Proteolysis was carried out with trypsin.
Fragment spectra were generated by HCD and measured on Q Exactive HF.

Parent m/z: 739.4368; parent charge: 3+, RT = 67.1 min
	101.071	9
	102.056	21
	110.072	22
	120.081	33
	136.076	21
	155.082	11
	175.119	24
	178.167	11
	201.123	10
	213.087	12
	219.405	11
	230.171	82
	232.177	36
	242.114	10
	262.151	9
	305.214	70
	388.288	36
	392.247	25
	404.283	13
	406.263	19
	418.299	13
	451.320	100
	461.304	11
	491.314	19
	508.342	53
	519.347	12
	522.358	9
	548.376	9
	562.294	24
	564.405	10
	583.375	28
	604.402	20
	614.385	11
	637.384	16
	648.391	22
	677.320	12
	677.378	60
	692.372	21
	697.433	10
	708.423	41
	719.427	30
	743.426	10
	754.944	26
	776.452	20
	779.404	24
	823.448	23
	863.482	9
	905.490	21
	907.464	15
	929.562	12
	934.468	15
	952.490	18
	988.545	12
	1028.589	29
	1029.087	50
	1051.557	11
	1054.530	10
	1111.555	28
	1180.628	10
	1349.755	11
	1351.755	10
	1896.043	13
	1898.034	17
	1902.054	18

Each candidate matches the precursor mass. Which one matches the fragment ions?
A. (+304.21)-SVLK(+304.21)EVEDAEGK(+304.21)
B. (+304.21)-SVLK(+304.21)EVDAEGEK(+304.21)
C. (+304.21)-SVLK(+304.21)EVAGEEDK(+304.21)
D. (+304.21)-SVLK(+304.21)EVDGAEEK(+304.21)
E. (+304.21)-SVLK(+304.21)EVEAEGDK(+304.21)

It's A: (+304.21)-SVLK(+304.21)EVEDAEGK(+304.21). Matching the b and y ions to the spectrum gives 13 for A, 9 for B, 8 for C, 8 for D and 10 for E.

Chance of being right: 0.99
Fragment ions:
mz,ion
102.056,Imm-E
305.214,whole tag
392.247,b1
451.320,y1
491.314,b2
508.342,y2
583.375,b5++
604.402,b3
637.384,y3
697.433,b7++
708.423,y4
754.944,b8++
823.448,y5
952.490,y6
1051.557,y7